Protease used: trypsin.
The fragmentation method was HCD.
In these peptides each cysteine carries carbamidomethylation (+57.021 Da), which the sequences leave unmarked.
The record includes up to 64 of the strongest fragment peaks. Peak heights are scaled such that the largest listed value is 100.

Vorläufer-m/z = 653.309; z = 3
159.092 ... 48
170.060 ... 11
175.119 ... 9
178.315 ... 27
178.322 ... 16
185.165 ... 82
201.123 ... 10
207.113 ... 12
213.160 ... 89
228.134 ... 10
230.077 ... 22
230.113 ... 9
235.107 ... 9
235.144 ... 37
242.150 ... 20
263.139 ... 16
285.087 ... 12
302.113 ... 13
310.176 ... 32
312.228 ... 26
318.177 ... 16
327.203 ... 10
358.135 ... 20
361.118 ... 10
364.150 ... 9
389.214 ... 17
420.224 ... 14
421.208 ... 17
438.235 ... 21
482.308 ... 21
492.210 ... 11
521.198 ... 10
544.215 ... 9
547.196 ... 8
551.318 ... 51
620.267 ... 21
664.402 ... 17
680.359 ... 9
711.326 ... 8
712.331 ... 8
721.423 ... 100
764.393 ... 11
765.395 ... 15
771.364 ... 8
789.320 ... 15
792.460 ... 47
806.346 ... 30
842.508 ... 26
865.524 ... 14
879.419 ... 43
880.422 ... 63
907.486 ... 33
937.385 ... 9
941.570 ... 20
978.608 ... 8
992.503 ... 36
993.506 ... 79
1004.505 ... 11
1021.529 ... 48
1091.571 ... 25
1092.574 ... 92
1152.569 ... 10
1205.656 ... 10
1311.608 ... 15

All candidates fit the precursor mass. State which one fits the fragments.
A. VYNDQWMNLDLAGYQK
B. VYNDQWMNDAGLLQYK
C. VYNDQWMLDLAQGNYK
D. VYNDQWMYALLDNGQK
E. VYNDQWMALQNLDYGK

B fits best.

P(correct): 99%
Marked peaks:
immonium W: 159.09
a2: 235.14
int. AGL: 242.15
b2: 263.14
y2: 310.18
int. NDQ: 358.14
int. MND: 361.12
y3-H2O: 420.22
y3-NH3: 421.21
y3: 438.24
b4: 492.21
int. YNDQ: 521.20
int. NDQW: 544.22
int. WMND: 547.20
y4: 551.32
b5: 620.27
y5: 664.40
y6: 721.42
b6-NH3: 789.32
y7: 792.46
b6: 806.35
y8: 907.49
b7: 937.39
y9-NH3: 1004.51
y9: 1021.53
y10: 1152.57
Probable co-eluting peptide: VLVIDDFLANGK (2+, m/z 652.37): b2 213.16, b3 312.23, y3 318.18, y4 389.21, y7 764.39, y8 879.42, y9 992.50, y10 1091.57